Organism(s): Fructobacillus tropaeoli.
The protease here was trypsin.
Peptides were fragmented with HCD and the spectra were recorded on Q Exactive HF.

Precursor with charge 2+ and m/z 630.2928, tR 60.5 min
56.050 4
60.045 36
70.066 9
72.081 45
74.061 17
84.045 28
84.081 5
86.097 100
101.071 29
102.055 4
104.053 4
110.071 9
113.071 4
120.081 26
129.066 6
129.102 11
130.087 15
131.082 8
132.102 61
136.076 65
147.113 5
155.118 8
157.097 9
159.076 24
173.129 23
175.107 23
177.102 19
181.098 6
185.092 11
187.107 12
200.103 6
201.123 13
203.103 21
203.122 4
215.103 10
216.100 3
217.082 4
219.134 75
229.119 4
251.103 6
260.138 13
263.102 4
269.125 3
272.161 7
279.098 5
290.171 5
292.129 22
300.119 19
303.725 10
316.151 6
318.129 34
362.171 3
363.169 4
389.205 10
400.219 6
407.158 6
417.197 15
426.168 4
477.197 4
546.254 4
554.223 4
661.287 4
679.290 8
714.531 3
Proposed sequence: TTDVFDYQASL
Confidence: 0.99
Next best: none in contention
Formula: C56H82N12O21; Calculated mass: 1258.5717 Da; Backbone bonds with an ion: 7 of 10; Neutral mass: 1258.571 Da
Explained peaks: 60.045 -> imm. S, 72.081 -> imm. V, 74.061 -> a1, 84.045 -> imm. Q-NH3, 86.097 -> imm. L/I, 101.071 -> imm. Q, 120.081 -> imm. F, 131.082 -> AS-CO internal, 132.102 -> y1, 136.076 -> imm. Y, 159.076 -> AS internal, 175.107 -> a2, 185.092 -> b2-H2O, 187.107 -> DV-CO internal, 200.103 -> QA internal, 201.123 -> y2-H2O, 203.103 -> b2, 215.103 -> DV internal, 217.082 -> TD internal, 219.134 -> y2, 251.103 -> DY-CO internal, 263.102 -> FD internal, 272.161 -> y3-H2O, 279.098 -> DY internal, 290.171 -> y3, 292.129 -> YQ internal, 300.119 -> b3-H2O, 316.151 -> TDV internal, 318.129 -> b3, 362.171 -> DVF internal, 363.169 -> YQA internal, 389.205 -> a4, 400.219 -> y4-H2O, 407.158 -> DYQ internal, 417.197 -> b4, 426.168 -> FDY internal, 477.197 -> DVFD internal, 546.254 -> b5-H2O, 554.223 -> FDYQ internal, 661.287 -> b6-H2O, 679.290 -> b6